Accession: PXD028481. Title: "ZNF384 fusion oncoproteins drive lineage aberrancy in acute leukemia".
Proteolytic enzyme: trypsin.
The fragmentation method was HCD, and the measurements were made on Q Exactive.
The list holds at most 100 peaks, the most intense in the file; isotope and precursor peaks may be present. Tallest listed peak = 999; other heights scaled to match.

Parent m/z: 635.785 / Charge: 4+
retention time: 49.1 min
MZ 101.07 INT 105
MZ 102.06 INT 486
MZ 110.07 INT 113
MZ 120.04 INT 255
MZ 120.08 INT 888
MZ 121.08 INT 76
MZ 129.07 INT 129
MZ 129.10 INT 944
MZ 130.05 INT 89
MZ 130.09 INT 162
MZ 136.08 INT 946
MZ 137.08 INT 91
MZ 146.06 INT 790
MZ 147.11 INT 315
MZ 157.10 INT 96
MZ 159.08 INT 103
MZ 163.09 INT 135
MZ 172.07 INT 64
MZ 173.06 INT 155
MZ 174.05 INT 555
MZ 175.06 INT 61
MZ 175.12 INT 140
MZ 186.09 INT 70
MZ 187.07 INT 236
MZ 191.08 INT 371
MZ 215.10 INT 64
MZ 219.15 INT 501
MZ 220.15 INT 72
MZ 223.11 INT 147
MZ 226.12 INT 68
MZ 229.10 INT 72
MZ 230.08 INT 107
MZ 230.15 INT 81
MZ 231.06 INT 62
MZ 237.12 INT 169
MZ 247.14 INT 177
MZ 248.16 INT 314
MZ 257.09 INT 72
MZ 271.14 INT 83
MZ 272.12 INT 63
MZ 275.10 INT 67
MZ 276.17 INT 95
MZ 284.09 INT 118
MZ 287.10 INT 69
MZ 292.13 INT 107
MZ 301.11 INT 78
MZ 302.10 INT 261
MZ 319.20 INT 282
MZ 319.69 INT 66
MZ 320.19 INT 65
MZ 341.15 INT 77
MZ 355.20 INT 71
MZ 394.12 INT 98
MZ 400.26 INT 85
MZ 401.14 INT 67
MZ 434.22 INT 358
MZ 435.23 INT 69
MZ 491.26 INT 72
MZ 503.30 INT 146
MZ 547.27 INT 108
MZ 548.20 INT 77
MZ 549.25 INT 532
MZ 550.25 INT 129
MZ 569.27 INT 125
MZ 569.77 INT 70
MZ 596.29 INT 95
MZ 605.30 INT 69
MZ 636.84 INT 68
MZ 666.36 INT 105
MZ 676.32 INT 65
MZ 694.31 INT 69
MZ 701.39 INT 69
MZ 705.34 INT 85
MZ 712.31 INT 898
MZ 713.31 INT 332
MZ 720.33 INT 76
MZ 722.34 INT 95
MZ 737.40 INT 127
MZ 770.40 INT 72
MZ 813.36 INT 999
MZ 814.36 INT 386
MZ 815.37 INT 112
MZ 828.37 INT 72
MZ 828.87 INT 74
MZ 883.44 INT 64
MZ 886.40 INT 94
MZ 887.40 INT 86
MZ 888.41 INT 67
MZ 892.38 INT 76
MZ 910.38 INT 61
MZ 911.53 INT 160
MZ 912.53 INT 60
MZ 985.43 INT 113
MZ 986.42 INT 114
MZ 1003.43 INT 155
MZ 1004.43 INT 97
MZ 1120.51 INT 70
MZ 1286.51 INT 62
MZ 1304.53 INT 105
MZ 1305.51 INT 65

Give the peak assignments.
101.07 immonium Q, 102.06 immonium E, 120.08 immonium F, 121.08 immonium F iso1, 129.10 y1-H2O, 130.09 y1-NH3, 136.08 immonium Y, 137.08 immonium Y iso1, 147.11 y1, 157.10 internal GV, 159.08 internal GE-CO, 172.07 internal NG, 173.06 internal DG, 186.09 internal AN, 187.07 internal GE, 215.10 internal VD, 219.15 a2, 220.15 a2 iso1, 230.08 internal ND, 230.15 y2-H2O, 231.06 internal DD, 247.14 b2, 248.16 y2, 271.14 internal NGV, 272.12 internal GVD, 276.17 internal FK, 284.09 internal DGE-H2O, 287.10 internal DNG, 292.13 internal QY, 301.11 internal AND, 302.10 internal DGE, 319.20 y3, 394.12 internal YDD, 401.14 internal NDNG, 434.22 y4, 435.23 y4 iso1, 491.26 internal KQYA, 503.30 b4, 549.25 y5, 569.27 b10²⁺, 569.77 b10²⁺ iso1, 666.36 b5, 676.32 b12²⁺, 694.31 y6-H2O, 712.31 y6, 713.31 y6 iso1, 737.40 b6, 813.36 y7, 814.36 y7 iso1, 985.43 y8-H2O, 986.42 y8-H2O iso1, 1003.43 y8, 1120.51 b10-NH3, 1286.51 y11-H2O, 1304.53 y11

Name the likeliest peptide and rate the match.
VFKQYANDNGVDGEW[Trp->Kynurenin]TYDDATK
Confidence in the match: 90%

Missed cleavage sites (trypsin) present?
Total missed: 1 (after K3).

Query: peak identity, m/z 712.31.
The signal at m/z 712.31 corresponds to y6, namely the last 6 residues (YDDATK), charge 1+.